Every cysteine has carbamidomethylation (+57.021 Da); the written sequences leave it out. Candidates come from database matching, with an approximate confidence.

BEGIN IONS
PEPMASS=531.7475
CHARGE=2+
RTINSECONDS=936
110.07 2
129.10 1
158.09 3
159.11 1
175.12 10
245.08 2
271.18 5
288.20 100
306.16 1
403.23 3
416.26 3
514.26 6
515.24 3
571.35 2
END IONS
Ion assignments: 158.09 is y1-NH3 | 175.12 is y1 | 571.35 is y5
Peptide: ESDCPVLSR 90%
Monoisotopic mass: 1061.4812 Da
Cleavages seen: 2 of 8
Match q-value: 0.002
Measured neutral mass: 1061.480 Da
Order taken from the database: E1-C4, P5-S8

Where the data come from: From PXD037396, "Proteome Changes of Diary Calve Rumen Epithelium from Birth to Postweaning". organism=Bos taurus. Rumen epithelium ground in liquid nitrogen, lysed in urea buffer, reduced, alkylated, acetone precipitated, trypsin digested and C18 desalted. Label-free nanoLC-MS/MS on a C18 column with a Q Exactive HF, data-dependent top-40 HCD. Sample conditions: strain: Holstein; material: rumen epithelium. Proteins were cut into peptides with trypsin. Instrument: Q Exactive HF, HCD.